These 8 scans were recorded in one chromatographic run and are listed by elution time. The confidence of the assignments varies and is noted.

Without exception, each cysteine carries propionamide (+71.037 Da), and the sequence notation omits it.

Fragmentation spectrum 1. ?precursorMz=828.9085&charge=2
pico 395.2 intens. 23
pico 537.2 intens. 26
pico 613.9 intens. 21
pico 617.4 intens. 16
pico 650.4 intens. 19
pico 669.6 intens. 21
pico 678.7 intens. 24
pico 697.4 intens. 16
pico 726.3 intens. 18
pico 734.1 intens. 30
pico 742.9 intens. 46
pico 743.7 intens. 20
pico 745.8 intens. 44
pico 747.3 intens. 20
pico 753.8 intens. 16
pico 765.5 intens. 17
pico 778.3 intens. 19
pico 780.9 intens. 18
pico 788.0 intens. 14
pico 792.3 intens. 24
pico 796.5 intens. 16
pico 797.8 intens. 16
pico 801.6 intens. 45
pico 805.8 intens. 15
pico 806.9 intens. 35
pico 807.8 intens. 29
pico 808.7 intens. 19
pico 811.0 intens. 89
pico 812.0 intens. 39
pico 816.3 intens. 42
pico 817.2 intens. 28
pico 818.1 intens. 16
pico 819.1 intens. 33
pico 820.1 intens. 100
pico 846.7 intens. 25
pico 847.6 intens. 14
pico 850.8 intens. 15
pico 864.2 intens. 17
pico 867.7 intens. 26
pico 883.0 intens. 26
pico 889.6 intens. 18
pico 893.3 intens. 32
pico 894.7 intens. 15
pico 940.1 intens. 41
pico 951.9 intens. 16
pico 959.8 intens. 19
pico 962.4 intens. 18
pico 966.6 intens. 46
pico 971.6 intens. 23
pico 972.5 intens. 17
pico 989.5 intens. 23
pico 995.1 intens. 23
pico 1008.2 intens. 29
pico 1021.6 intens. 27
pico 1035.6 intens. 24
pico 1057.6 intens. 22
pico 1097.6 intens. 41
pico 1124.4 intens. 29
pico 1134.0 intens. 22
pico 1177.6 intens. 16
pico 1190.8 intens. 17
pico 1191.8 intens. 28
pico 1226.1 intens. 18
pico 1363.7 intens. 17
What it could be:
  TAEEEGFKDIAATFK (confidence 99%)
Ion assignments: {"395.2": "y3", "537.2": "y5", "613.9": "y11++", "617.4": "b6", "650.4": "y6", "742.9": "y13++", "765.5": "y7", "778.3": "y14++", "820.1": "precursor-H2O++", "893.3": "y8", "989.5": "b9-H2O", "1097.6": "y10", "1363.7": "b13"}

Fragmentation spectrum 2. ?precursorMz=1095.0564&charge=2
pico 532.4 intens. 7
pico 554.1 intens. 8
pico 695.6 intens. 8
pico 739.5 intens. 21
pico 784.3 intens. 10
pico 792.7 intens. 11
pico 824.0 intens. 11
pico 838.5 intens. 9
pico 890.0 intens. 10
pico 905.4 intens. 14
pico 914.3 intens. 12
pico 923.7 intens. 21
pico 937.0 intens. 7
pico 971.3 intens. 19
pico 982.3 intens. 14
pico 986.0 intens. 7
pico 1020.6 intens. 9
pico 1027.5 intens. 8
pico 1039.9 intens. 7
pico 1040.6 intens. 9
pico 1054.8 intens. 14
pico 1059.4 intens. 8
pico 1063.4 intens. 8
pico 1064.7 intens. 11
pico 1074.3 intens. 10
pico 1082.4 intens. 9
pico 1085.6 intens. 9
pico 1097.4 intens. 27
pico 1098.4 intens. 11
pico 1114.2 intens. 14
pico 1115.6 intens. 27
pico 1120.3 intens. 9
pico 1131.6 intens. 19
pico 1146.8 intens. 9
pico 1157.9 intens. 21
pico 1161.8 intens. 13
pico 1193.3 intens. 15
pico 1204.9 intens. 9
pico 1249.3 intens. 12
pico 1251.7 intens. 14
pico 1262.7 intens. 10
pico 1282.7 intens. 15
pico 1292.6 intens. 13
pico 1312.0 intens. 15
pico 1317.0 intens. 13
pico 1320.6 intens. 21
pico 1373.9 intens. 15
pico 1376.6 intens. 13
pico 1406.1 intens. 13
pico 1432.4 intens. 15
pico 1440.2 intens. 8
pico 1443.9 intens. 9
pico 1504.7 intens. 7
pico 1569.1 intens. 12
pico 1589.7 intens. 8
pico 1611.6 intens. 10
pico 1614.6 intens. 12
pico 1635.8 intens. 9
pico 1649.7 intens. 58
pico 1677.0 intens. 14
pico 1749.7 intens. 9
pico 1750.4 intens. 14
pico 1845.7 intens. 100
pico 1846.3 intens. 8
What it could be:
  LPLDDGKPLDEGNIGDPVPEV (confidence 90%)
Ion assignments: {"532.4": "b10++", "554.1": "b5", "1027.5": "b20-H2O++", "1085.6": "precursor-H2O++", "1193.3": "b11", "1432.4": "y14-H2O", "1635.8": "y16", "1649.7": "b16", "1750.4": "y17", "1845.7": "b18"}

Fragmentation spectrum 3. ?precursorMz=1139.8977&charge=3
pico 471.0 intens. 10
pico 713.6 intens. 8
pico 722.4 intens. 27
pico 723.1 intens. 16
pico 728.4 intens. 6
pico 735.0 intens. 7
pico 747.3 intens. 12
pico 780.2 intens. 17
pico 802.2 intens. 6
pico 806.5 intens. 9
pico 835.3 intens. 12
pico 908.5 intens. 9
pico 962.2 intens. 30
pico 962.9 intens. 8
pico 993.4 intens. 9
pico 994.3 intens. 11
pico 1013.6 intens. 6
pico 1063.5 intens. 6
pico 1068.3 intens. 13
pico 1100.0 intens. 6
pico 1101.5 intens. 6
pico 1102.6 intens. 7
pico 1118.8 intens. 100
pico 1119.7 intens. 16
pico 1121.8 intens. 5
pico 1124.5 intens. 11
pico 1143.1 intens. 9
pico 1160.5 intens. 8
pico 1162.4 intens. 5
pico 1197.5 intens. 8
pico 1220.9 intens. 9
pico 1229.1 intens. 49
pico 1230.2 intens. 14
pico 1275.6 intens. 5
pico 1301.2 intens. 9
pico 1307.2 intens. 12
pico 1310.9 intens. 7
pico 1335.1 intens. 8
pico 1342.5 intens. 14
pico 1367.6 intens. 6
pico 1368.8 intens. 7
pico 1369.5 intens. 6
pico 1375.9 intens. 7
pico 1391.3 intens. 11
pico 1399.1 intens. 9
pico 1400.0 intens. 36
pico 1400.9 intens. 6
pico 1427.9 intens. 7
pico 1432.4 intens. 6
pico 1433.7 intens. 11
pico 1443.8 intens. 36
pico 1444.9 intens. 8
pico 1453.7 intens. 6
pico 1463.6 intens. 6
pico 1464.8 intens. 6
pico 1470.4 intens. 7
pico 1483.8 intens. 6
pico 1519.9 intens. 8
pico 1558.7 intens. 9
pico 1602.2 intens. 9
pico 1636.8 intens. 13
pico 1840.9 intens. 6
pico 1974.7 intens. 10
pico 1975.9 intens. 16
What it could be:
  SQFEKGEGVPM[Oxidation]LIAVEQDPSGNTHDIGLAYAK (confidence 90%)
Ion assignments: {"722.4": "y14++", "780.2": "y15++", "908.5": "y17++", "962.2": "b9", "993.4": "y19++", "1068.3": "y30+++", "1275.6": "b24-H2O++", "1342.5": "b25++", "1400.0": "y27++", "1432.4": "b13", "1443.8": "y14", "1444.9": "y14 M+1", "1463.6": "y28++", "1483.8": "b28++", "1558.7": "y15", "1602.2": "y30++", "1974.7": "b18"}

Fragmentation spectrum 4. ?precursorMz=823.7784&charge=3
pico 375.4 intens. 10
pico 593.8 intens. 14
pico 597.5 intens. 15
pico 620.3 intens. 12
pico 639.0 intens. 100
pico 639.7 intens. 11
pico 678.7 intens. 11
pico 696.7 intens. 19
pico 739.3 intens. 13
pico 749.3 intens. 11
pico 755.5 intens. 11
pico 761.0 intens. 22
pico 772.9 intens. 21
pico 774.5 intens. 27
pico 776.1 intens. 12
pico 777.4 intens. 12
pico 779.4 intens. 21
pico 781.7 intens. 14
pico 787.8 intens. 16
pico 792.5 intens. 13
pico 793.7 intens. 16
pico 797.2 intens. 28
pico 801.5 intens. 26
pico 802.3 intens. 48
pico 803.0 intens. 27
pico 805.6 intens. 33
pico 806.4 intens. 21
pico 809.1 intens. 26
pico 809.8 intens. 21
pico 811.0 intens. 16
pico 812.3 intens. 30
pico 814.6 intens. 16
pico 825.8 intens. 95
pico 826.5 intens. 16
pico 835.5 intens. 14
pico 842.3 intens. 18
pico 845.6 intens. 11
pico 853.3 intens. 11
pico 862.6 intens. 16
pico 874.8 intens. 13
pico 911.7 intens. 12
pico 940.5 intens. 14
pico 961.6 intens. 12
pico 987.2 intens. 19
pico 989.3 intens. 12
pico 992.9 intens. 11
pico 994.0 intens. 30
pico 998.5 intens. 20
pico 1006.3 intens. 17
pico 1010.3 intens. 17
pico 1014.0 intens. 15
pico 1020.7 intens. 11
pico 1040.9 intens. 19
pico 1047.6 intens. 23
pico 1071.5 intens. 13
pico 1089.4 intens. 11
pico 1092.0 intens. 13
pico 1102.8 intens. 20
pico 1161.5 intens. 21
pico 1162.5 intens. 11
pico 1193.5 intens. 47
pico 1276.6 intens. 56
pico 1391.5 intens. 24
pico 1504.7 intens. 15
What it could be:
  ALKPAGTVVQLDPQESADFLLEK (confidence 90%)
Ion assignments: {"597.5": "b12++", "639.0": "y11++", "696.7": "y12++", "774.5": "b15++", "835.5": "y7", "853.3": "b17++", "1040.9": "b20++", "1193.5": "b12", "1276.6": "y11", "1391.5": "y12", "1504.7": "y13"}

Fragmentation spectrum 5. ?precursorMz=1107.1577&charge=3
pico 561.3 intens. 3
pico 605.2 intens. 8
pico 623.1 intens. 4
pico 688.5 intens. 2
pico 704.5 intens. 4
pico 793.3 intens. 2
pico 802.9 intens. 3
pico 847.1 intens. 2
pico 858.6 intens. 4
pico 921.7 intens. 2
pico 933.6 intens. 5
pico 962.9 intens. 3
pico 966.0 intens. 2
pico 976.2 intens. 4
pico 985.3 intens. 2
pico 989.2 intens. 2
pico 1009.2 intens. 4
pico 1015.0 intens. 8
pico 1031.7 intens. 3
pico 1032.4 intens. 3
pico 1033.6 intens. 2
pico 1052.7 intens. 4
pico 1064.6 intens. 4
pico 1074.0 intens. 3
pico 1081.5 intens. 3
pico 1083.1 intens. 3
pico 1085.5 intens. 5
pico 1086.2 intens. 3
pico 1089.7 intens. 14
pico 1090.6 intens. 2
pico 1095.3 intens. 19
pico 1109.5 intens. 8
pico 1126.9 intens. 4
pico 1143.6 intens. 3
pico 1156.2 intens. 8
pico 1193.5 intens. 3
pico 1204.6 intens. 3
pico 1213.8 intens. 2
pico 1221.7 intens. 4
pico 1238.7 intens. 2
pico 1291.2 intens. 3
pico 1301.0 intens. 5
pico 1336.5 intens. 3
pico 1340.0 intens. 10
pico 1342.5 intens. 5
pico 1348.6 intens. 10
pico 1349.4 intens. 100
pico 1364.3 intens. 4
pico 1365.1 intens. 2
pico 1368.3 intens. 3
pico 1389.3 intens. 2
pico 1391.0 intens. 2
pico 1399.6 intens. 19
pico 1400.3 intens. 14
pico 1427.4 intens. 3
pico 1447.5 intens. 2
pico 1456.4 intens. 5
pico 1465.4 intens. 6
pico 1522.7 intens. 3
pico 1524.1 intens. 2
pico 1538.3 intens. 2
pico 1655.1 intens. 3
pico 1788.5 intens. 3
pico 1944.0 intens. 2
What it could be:
  EFGGMTPTGMTFGELASM[Oxidation]TGGGVQTPGFMGHGR (confidence 70%)
  EFGGMTPTGMTFGELASMTGGGVQTPGFM[Oxidation]GHGR (confidence 15%)
Same sequence; the site is what is uncertain.
Ion assignments, taking the likeliest candidate: {"704.5": "y6", "847.1": "y17++", "1156.2": "y23++", "1221.7": "y24++", "1340.0": "y27-H2O++", "1349.4": "y27++", "1399.6": "y28++", "1465.4": "y29++"}

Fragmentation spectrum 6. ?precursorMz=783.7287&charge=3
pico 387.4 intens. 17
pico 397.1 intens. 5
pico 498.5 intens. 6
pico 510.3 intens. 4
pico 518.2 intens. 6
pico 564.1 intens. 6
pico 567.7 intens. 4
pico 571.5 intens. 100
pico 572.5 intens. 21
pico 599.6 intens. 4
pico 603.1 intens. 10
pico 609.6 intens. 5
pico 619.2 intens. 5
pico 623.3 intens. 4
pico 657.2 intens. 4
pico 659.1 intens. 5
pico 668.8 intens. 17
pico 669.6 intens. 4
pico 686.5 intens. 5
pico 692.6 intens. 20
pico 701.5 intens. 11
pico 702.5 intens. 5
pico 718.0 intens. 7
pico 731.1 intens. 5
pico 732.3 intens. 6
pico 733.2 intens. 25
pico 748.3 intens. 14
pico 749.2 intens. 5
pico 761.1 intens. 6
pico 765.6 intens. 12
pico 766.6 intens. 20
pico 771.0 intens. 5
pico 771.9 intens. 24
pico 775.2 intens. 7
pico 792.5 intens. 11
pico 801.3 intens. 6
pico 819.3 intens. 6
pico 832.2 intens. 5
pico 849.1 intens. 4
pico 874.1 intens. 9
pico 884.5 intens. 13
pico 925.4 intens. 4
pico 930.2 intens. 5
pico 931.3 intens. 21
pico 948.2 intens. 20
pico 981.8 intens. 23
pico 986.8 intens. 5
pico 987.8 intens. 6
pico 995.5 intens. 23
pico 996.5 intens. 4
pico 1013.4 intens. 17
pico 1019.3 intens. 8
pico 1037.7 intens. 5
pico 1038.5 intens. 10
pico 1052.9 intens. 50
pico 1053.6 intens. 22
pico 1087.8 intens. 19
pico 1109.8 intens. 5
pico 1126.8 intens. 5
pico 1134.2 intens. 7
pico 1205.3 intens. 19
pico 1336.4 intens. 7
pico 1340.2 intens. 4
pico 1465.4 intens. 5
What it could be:
  LLDENYTVADAMETPDAILVR (confidence 99%)
Ion assignments: {"387.4": "y3", "567.7": "b10++", "571.5": "y5", "572.5": "y5 M+1", "603.1": "b11++", "668.8": "b12++", "686.5": "y6", "701.5": "y13++", "733.2": "b13++", "748.3": "b6", "749.2": "b6 M+1", "792.5": "y15-H2O++", "801.3": "y15++", "874.1": "y16-H2O++", "884.5": "y8", "925.4": "b17++", "948.2": "b8", "981.8": "b18++", "995.5": "y9-H2O or y18-H2O++", "1013.4": "y9", "1019.3": "b9", "1038.5": "b19++", "1052.9": "y19-H2O++", "1087.8": "b20++", "1205.3": "b11", "1336.4": "b12", "1465.4": "b13"}

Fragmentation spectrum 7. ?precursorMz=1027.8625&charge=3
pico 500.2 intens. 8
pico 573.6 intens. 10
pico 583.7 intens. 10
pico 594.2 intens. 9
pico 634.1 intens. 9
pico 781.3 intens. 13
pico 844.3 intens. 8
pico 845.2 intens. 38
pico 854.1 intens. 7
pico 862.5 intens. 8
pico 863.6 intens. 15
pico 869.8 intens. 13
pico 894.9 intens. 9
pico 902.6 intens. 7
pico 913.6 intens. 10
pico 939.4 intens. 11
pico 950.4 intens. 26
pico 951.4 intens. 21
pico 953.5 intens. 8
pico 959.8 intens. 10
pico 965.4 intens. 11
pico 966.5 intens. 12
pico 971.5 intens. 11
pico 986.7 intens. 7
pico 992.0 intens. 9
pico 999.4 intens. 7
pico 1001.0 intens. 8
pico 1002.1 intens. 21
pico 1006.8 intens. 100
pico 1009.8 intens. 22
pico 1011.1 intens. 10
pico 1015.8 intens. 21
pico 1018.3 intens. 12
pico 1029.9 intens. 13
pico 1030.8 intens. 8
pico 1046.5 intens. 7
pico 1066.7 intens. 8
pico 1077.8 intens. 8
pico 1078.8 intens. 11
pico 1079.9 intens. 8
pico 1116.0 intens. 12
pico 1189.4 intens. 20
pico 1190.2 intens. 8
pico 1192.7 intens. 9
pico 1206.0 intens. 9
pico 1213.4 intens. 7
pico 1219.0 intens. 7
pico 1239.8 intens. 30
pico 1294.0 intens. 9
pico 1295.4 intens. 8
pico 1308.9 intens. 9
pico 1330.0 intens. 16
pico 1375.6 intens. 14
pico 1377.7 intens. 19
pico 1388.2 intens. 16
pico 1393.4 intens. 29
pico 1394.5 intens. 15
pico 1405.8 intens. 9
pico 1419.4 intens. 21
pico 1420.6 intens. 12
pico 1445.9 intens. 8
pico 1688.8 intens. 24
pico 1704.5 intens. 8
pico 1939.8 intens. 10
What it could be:
  STTGEKTM[Oxidation]LDTLVPAVETLKSAYEGGAAPK (confidence 90%)
Ion assignments: {"500.2": "y6", "781.3": "b15++", "845.2": "y17++", "863.6": "y9 or y25-H2O+++", "894.9": "y18++", "950.4": "y10", "965.4": "b9", "1066.7": "b20++", "1116.0": "y22++", "1189.4": "y23++", "1239.8": "y24++", "1393.4": "b13", "1394.5": "b13 M+1", "1419.4": "b28++", "1688.8": "y17"}

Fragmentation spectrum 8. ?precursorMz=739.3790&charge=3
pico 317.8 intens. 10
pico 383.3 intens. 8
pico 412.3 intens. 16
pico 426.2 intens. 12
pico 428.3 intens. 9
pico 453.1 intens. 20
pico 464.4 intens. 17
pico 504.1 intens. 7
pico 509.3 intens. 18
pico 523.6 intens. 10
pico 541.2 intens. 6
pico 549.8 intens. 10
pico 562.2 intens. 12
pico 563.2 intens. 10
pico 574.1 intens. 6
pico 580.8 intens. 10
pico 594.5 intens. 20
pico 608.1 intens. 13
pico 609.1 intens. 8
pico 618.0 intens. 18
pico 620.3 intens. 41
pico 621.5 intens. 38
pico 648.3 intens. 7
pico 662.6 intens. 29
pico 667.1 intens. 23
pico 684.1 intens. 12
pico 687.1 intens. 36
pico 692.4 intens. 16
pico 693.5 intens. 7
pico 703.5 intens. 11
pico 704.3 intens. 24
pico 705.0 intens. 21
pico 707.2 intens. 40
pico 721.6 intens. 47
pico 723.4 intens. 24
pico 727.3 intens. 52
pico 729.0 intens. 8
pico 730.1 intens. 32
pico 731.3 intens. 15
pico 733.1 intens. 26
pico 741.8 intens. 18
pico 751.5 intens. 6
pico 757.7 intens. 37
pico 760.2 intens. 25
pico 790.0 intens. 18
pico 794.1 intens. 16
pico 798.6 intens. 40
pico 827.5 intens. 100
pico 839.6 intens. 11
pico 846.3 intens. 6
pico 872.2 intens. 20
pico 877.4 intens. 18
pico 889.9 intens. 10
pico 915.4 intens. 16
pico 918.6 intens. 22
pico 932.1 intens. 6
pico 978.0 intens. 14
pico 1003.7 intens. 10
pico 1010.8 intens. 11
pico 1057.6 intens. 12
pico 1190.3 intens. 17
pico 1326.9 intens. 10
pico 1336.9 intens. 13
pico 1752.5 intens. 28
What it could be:
  QLADIYSVTTDYLLGVDSSR (confidence 90%)
Ion assignments: {"428.3": "b4", "541.2": "b5", "620.3": "y6", "687.1": "b6-NH3", "704.3": "b6", "733.1": "y7 or b13-H2O++", "790.0": "b14-H2O++", "798.6": "b14++", "827.5": "b15++", "846.3": "y8", "872.2": "b8-H2O", "877.4": "b16++", "978.0": "b18++"}

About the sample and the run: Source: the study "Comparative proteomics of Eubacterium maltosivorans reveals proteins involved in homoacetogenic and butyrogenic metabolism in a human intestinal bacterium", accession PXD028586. Source organism: Eubacterium maltosivorans. Eubacterium maltosivorans, a human intestinal acetogen, was grown on lactate plus acetate, on H2/CO2, or on glucose to find proteins involved in lactate use and in the Wood-Ljungdahl pathway. Cell proteomes from each growth condition (three biological replicates each) were compared. Cells harvested at late exponential phase; in-stage-tip preparation with DTT reduction, acrylamide alkylation, on-tip trypsin digestion on C18 membranes; nanoLC-MS/MS on an LTQ-Orbitrap XL. The sample: material: cells; time: late exponential phase. Proteins were cut into peptides with trypsin. How were the ions fragmented? By CID. Low-resolution MS/MS; allow 0.5 m/z on fragment masses.